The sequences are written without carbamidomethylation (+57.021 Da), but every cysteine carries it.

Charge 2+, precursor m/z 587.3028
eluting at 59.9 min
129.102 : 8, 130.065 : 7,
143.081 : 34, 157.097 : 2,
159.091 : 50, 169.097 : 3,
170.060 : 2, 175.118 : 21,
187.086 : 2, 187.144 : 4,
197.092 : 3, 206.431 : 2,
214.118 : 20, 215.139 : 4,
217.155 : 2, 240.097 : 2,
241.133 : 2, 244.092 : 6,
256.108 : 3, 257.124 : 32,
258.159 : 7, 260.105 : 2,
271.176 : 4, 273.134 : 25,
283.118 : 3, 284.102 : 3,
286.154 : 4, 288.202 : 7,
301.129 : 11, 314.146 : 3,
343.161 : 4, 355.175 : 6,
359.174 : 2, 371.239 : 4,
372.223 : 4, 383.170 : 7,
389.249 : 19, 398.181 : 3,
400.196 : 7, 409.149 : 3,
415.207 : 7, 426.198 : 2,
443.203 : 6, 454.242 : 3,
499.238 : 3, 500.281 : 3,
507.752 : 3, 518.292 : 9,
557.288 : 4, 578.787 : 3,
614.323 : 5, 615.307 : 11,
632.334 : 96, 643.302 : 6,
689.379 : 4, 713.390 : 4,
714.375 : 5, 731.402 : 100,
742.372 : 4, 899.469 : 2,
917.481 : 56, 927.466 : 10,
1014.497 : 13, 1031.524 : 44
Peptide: (+43.01)-VNWVNETLR (confidence 99%)
Modifications: carbamylation on the N-terminus | Theoretical neutral mass: 1172.5938 Da | Bond coverage: 8 of 8 | Protein match: Plastin-2 (LCP1, P13796) | Residues whose order the peaks leave open: none
Peak identities: b1 = 143.081; imm. W = 159.091; y1 = 175.118; int. TL-CO = 187.144; int. VN = 214.118; int. TL = 215.139; b2-NH3 = 240.097; int. NE = 244.092; b2 = 257.124; int. WV-CO = 258.159; y2-NH3 = 271.176; int. NW-CO = 273.134; int. WV = 286.154; y2 = 288.202; int. NW = 301.129; int. VNE = 343.161; y3-H2O = 371.239; y3-NH3 = 372.223; y3 = 389.249; int. NWV = 400.196; a3 = 415.207; b3 = 443.203; y4-H2O = 500.281; y8-NH3++ = 507.752; y4 = 518.292; precursor-NH3++ = 578.787; y5-H2O = 614.323; y5-NH3 = 615.307; y5 = 632.334; y6-H2O = 713.390; y6-NH3 = 714.375; y6 = 731.402; y7-H2O = 899.469; y7 = 917.481; y8-NH3 = 1014.497; y8 = 1031.524

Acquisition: Sample source (organism): Homo sapiens. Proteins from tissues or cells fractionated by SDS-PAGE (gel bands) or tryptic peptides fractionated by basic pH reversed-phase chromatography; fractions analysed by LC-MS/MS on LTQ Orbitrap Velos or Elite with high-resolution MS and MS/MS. Sample details: clinical group: histologically normal; time: adult; material: monocytes; extract: basic reversed-phase peptide fractionation; method: basic reversed-phase fractionation, LTQ Orbitrap Elite; fraction: 13. Peptides were fragmented with HCD.